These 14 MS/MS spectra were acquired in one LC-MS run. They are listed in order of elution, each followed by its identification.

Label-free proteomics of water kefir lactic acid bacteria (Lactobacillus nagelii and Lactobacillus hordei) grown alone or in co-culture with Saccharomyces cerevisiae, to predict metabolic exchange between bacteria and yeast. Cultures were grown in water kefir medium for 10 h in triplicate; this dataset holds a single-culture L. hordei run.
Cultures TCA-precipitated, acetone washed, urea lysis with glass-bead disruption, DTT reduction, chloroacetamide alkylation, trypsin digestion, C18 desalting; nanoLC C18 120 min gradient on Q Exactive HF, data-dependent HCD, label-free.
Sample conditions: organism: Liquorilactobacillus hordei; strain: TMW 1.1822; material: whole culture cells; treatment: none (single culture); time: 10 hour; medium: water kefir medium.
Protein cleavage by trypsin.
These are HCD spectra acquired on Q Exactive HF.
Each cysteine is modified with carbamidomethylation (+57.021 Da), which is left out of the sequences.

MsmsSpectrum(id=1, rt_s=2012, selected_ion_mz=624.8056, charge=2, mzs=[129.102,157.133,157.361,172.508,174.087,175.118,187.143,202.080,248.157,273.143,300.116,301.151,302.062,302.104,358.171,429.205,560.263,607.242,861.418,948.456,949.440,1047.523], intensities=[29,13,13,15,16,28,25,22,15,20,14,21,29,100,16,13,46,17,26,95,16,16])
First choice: NSVSGENIAETK 0.90
Modified residues: none | Molecular formula: C50H85N15O22 | Bonds covered: 4 of 11 | Protein match: Uncharacterized protein (BSQ49_04470, A0A3Q8CSL8) | Organism: Liquorilactobacillus hordei
Interpreted peaks: {"y(1)-H2O": 129.102, "a(2)": 174.087, "b(2)": 202.080, "y(2)": 248.157, "b(3)": 301.151, "y(8)": 861.418, "y(9)": 948.456, "y(10)": 1047.523}

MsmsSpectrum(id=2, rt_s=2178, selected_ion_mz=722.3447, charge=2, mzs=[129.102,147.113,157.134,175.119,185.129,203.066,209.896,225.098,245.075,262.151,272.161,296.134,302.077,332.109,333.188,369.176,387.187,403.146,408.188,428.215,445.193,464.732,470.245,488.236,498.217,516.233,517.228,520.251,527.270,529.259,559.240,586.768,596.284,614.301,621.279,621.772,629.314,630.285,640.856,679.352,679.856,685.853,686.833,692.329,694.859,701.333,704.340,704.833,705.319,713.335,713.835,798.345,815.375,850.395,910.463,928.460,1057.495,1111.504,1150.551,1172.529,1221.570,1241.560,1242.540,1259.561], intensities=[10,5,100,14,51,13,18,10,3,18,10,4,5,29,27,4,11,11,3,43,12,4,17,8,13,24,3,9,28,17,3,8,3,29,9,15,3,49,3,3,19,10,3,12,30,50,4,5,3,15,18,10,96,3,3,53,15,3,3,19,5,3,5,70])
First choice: AISDELNSSGHASR 0.99
Modified residues: none | Molecular formula: C57H94N20O24 | Bonds covered: 13 of 13 | Protein match: Ribonuclease J (rnj, A0A3Q8CYS2) | Organism: Liquorilactobacillus hordei
Interpreted peaks: {"a(2)": 157.134, "y(1)": 175.119, "b(2)": 185.129, "internal-SD": 203.066, "internal-DE": 245.075, "y(2)": 262.151, "b(3)": 272.161, "internal-HAS": 296.134, "internal-SDE": 332.109, "y(3)": 333.188, "b(4)-H2O": 369.176, "b(4)": 387.187, "y(8)++": 408.188, "internal-ISDE": 445.193, "y(9)++": 464.732, "y(4)": 470.245, "a(5)": 488.236, "b(5)-H2O": 498.217, "b(5)": 516.233, "y(10)-H2O++": 520.251, "y(5)": 527.270, "y(10)++": 529.259, "y(11)++": 586.768, "y(6)": 614.301, "y(12)-H2O++": 621.279, "y(12)-NH3++": 621.772, "b(6)": 629.314, "y(12)++": 630.285, "y(13)++": 686.833, "y(7)": 701.333, "prec-H2O++": 713.335, "prec-NH3++": 713.835, "y(8)-NH3": 798.345, "y(8)": 815.375, "y(9)": 928.460, "y(10)": 1057.495, "b(11)": 1111.504, "y(11)": 1172.529, "y(12)-H2O": 1241.560, "y(12)-NH3": 1242.540, "y(12)": 1259.561}

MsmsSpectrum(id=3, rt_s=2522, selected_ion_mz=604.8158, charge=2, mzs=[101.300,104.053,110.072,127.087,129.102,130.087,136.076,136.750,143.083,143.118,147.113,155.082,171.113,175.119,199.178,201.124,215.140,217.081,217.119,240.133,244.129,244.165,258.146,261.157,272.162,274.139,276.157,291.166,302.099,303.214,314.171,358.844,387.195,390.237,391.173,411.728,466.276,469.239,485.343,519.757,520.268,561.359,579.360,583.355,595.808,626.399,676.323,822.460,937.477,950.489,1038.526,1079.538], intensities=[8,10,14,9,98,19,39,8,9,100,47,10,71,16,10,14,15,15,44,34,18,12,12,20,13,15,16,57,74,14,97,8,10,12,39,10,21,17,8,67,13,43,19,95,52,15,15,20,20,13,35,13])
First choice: GLTDNEIYRK 0.99
Modified residues: none | Molecular formula: C52H85N15O18 | Bonds covered: 7 of 9 | Protein match: Peptide ABC transporter permease (BSQ49_05395, A0A3Q8C9G3) | Organism: Liquorilactobacillus hordei
Interpreted peaks: {"y(1)-H2O": 129.102, "y(1)-NH3": 130.087, "Y immonium": 136.076, "a(2)": 143.118, "y(1)": 147.113, "b(2)": 171.113, "a(3)": 244.165, "b(3)": 272.162, "y(2)": 303.214, "b(4)": 387.195, "y(6)++": 411.728, "y(3)": 466.276, "y(7)++": 469.239, "y(8)++": 519.757, "y(4)": 579.360, "prec-H2O++": 595.808, "y(6)": 822.460, "y(7)": 937.477, "y(8)": 1038.526}

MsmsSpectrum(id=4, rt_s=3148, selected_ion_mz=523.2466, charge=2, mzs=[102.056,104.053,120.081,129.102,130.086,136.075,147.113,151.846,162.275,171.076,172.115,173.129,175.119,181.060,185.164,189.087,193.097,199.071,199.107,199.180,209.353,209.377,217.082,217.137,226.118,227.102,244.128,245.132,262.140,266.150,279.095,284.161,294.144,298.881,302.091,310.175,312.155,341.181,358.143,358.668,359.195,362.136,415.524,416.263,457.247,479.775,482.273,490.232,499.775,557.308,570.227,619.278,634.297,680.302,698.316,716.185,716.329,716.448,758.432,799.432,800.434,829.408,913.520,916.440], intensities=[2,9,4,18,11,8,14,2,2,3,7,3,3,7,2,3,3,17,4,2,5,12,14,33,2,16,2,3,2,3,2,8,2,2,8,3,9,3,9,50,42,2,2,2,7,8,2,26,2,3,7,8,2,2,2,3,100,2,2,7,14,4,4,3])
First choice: ESIPEMPDK 0.99
Modified residues: none | Molecular formula: C44H72N10O17S | Bonds covered: 8 of 8 | Protein match: Aspartyl/glutamyl-tRNA(Asn/Gln) amidotransferase subunit B (gatB, A0A3Q8CX12) | Organism: Liquorilactobacillus hordei
Interpreted peaks: {"a(1)": 102.056, "M immonium": 104.053, "y(1)-H2O": 129.102, "y(1)-NH3": 130.086, "y(1)": 147.113, "a(2)": 189.087, "b(2)-H2O": 199.071, "internal-PE-CO": 199.107, "b(2)": 217.082, "internal-PE": 227.102, "y(2)-H2O": 244.128, "y(2)": 262.140, "b(3)-H2O": 312.155, "y(3)-H2O": 341.181, "internal-PEM": 358.143, "y(6)++": 358.668, "y(3)": 359.195, "y(4)": 490.232, "internal-PEMPD": 570.227, "y(5)": 619.278, "y(6)-H2O": 698.316, "y(6)": 716.329, "y(7)": 829.408, "y(8)": 916.440}

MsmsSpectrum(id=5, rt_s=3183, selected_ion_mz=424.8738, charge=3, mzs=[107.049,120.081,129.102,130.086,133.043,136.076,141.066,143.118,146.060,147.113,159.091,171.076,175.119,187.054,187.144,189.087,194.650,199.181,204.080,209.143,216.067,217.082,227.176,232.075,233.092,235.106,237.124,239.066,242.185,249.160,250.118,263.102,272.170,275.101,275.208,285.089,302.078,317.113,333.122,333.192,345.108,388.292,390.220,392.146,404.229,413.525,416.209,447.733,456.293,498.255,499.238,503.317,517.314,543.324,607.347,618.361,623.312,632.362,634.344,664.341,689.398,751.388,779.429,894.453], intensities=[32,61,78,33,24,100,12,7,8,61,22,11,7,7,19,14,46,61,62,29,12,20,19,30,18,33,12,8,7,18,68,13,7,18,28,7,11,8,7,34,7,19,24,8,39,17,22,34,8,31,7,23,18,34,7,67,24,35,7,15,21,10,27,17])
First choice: NYTDFEDIKK 0.99
Modified residues: none | Molecular formula: C57H85N13O20 | Bonds covered: 8 of 9 | Protein match: Glutathione S-transferase (BSQ50_11765, A0A3S6QYZ9) | Organism: Liquorilactobacillus nagelii
Interpreted peaks: {"F immonium": 120.081, "y(1)-H2O": 129.102, "y(1)-NH3": 130.086, "Y immonium": 136.076, "y(1)": 147.113, "y(3)++": 194.650, "a(2)": 250.118, "y(2)": 275.208, "y(3)": 388.292, "y(6)++": 390.220, "internal-DFE": 392.146, "y(7)++": 447.733, "y(8)++": 498.255, "y(4)": 503.317, "y(5)": 632.362, "y(6)": 779.429, "y(7)": 894.453}

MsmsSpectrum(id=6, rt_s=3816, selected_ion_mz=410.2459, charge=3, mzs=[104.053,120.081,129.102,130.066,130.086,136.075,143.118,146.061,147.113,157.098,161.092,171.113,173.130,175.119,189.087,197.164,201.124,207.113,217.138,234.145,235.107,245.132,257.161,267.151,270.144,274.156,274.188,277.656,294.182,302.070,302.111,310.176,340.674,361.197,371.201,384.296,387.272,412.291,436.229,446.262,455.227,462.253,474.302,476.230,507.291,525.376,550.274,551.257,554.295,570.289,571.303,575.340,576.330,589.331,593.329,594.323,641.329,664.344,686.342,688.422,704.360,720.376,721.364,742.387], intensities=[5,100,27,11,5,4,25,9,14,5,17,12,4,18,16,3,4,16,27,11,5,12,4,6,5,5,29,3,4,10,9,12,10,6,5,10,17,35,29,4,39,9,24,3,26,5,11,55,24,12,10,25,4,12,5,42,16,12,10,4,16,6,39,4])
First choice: KVAIIDDSIVR 0.99
Modified residues: none | Molecular formula: C54H97N15O17 | Bonds covered: 7 of 10 | Protein match: Amidophosphoribosyltransferase (purF, A0A3S6QSR0) | Organism: Liquorilactobacillus hordei
Interpreted peaks: {"y(1)": 175.119, "y(2)-NH3": 257.161, "y(2)": 274.188, "a(4)": 384.296, "y(3)": 387.272, "b(4)": 412.291, "y(4)": 474.302, "b(5)": 525.376, "y(5)": 589.331, "y(6)-H2O": 686.342, "y(6)": 704.360}

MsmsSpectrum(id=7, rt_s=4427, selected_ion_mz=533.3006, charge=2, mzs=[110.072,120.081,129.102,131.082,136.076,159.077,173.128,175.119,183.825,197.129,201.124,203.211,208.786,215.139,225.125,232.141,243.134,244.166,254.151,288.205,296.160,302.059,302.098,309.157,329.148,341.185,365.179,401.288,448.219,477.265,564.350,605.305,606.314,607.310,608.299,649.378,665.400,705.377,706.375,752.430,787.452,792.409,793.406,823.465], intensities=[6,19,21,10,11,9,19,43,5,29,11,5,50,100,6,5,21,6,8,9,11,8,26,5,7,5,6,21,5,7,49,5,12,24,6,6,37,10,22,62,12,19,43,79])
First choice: ELASTYLLR 0.99
Modified residues: none | Molecular formula: C48H80N12O15 | Bonds covered: 7 of 8 | Protein match: Phenylalanine--tRNA ligase beta subunit (pheT, A0A3Q8C9C8) | Organism: Liquorilactobacillus hordei
Interpreted peaks: {"internal-AS-CO": 131.082, "Y immonium": 136.076, "internal-AS": 159.077, "y(1)": 175.119, "a(2)": 215.139, "b(2)-H2O": 225.125, "b(2)": 243.134, "y(2)": 288.205, "b(3)-H2O": 296.160, "y(3)": 401.288, "y(4)": 564.350, "y(5)": 665.400, "y(6)": 752.430, "y(7)": 823.465}

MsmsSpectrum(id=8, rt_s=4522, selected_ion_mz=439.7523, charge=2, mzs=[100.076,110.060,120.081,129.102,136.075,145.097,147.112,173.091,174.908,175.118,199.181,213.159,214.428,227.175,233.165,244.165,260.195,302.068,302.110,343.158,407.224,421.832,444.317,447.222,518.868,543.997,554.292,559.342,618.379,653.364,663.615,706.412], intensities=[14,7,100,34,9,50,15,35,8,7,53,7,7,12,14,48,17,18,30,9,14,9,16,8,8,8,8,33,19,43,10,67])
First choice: ATFDLALK 0.99
Modified residues: none | Molecular formula: C41H67N9O12 | Bonds covered: 5 of 7 | Protein match: Aminopeptidase (BSQ49_00620, A0A3S6QR89) | Organism: Liquorilactobacillus hordei
Interpreted peaks: {"F immonium": 120.081, "y(1)-H2O": 129.102, "a(2)": 145.097, "y(1)": 147.112, "b(2)": 173.091, "y(2)": 260.195, "y(4)": 444.317, "internal-FDLA": 447.222, "y(5)": 559.342, "y(6)": 706.412}

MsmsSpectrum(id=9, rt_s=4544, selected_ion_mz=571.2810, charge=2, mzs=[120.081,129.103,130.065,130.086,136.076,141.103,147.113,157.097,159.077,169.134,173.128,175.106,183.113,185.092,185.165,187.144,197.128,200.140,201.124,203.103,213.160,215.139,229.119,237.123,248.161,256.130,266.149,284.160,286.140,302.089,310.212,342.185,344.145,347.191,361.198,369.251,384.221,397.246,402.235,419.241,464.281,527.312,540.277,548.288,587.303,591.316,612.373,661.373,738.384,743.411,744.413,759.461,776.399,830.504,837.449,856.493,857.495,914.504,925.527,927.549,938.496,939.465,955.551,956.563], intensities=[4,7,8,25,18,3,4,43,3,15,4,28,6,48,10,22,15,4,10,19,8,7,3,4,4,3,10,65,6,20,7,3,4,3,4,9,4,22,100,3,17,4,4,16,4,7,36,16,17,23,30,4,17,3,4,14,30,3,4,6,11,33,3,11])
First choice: TTYDIEMLR 0.99
Modified residues: none | Molecular formula: C49H80N12O17S | Bonds covered: 5 of 8
Interpreted peaks: {"Y immonium": 136.076, "a(2)": 175.106, "b(2)-H2O": 185.092, "b(2)": 203.103, "y(3)": 419.241, "y(4)": 548.288, "y(5)": 661.373, "y(6)": 776.399, "y(7)": 939.465}
Likely also present: SPVIMPIPGTK (2+), giving y(1) 147.113, y(2) 248.161, b(3) 284.160, b(4) 397.246, y(4) 402.235, y(6) 612.373, y(7) 743.411, y(8) 856.493

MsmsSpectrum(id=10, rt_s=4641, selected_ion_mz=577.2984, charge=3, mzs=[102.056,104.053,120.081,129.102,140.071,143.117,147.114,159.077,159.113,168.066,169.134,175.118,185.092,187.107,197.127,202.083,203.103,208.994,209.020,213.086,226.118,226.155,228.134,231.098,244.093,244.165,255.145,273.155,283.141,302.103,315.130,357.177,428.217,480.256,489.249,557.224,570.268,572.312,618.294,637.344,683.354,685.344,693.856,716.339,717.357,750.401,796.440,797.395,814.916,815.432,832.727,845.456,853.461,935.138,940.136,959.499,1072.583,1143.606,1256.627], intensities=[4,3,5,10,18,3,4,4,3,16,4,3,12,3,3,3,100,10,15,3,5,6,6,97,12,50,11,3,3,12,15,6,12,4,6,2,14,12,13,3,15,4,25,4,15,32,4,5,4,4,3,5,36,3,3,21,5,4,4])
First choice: TEINEAINKVENMPK 0.99
Modified residues: none | Molecular formula: C73H124N20O26S | Bonds covered: 12 of 14 | Protein match: Pyruvate dehydrogenase E1 component subunit alpha (BSQ49_00265, A0A3S6QLM5) | Organism: Liquorilactobacillus hordei
Interpreted peaks: {"E immonium": 102.056, "M immonium": 104.053, "y(1)-H2O": 129.102, "y(1)": 147.114, "a(2)": 203.103, "b(2)-H2O": 213.086, "y(2)-H2O": 226.155, "internal-IN": 228.134, "b(2)": 231.098, "internal-NE": 244.093, "y(2)": 244.165, "internal-NEA": 315.130, "internal-EIN": 357.177, "internal-INEA": 428.217, "y(8)++": 480.256, "y(4)": 489.249, "y(10)++": 572.312, "y(5)": 618.294, "y(12)-NH3++": 685.344, "y(12)++": 693.856, "y(6)": 717.357, "y(13)++": 750.401, "y(14)++": 814.916, "y(7)": 845.456, "y(8)": 959.499, "y(9)": 1072.583, "y(10)": 1143.606}

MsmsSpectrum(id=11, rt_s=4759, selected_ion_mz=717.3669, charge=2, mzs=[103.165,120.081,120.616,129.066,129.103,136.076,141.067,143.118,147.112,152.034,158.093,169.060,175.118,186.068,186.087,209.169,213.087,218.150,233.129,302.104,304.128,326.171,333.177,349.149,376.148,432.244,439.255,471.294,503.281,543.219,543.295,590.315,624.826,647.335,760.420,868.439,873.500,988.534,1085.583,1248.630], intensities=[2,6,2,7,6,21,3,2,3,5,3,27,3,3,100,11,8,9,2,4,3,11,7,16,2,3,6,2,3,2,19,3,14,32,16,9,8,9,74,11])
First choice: GQYPDLLGSAVDAK 0.99
Modified residues: none | Molecular formula: C63H100N16O22 | Bonds covered: 12 of 13 | Protein match: Endolytic murein transglycosylase (mltG, A0A3Q8C9C6) | Organism: Liquorilactobacillus hordei
Interpreted peaks: {"y(1)-H2O": 129.103, "Y immonium": 136.076, "y(1)": 147.112, "a(2)": 158.093, "b(2)-NH3": 169.060, "b(2)": 186.087, "internal-PD": 213.087, "y(2)": 218.150, "internal-PDL": 326.171, "y(3)": 333.177, "b(3)": 349.149, "internal-YPD": 376.148, "y(4)": 432.244, "internal-PDLL": 439.255, "y(5)": 503.281, "b(5)-H2O": 543.219, "y(11)++": 543.295, "y(6)": 590.315, "y(12)++": 624.826, "y(7)": 647.335, "y(8)": 760.420, "y(9)": 873.500, "y(10)": 988.534, "y(11)": 1085.583}

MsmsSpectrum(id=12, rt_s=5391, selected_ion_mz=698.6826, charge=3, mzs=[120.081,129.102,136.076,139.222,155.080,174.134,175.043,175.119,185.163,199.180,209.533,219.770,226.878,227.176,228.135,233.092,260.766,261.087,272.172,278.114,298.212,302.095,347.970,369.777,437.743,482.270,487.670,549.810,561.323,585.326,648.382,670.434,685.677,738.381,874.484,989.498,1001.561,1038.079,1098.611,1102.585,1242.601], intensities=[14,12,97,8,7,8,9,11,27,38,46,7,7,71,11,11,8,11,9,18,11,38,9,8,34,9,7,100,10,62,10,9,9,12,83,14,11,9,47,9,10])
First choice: YNGQGVLMEIDPEFTKPR 0.90
Modified residues: none | Molecular formula: C93H144N24O29S | Bonds covered: 8 of 17 | Protein match: Citrate:sodium symporter (BSQ49_00015, A0A3Q8CXP6) | Organism: Liquorilactobacillus hordei
Interpreted peaks: {"F immonium": 120.081, "Y immonium": 136.076, "y(1)": 175.119, "b(2)-NH3": 261.087, "y(2)": 272.172, "b(2)": 278.114, "y(7)++": 437.743, "y(5)": 648.382, "y(12)++": 738.381, "y(7)": 874.484, "y(8)": 989.498, "y(9)": 1102.585}

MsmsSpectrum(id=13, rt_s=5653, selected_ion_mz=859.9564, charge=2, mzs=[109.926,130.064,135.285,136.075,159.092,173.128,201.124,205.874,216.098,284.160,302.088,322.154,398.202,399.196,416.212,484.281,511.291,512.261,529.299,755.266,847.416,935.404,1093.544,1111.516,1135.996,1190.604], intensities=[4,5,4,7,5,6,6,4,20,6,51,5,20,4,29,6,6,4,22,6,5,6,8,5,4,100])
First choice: SLTNIPFVTGNAELDK 0.90
Modified residues: none | Molecular formula: C76H123N19O26 | Bonds covered: 5 of 15 | Protein match: Phosphoserine aminotransferase (serC, A0A3Q8CZB0) | Organism: Liquorilactobacillus hordei
Interpreted peaks: {"a(2)": 173.128, "b(2)": 201.124, "internal-TN": 216.098, "b(3)-H2O": 284.160, "b(4)-H2O": 398.202, "b(4)": 416.212, "b(5)-H2O": 511.291, "b(5)": 529.299, "y(8)": 847.416, "y(10)": 1093.544, "y(11)": 1190.604}

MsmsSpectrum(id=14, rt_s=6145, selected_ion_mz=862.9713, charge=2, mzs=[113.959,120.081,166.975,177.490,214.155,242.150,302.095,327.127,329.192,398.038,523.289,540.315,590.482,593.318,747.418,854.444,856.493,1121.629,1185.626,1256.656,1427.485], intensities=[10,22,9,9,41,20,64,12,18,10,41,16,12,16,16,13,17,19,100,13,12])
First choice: QILNAPELSGLLM[+15.9949]PGR 0.90
Modified residues: oxidation on M13 | Molecular formula: C75H129N21O23S | Bonds covered: 4 of 15 | Protein match: NADPH-dependent FMN reductase (BSQ49_01195, A0A3S6QLZ1) | Organism: Liquorilactobacillus hordei
Interpreted peaks: {"a(2)": 214.155, "b(2)": 242.150, "y(3)": 329.192, "b(5)-NH3": 523.289, "b(5)": 540.315, "y(11)++": 593.318, "y(11)-CH4SO": 1121.629, "y(11)": 1185.626, "y(12)": 1256.656}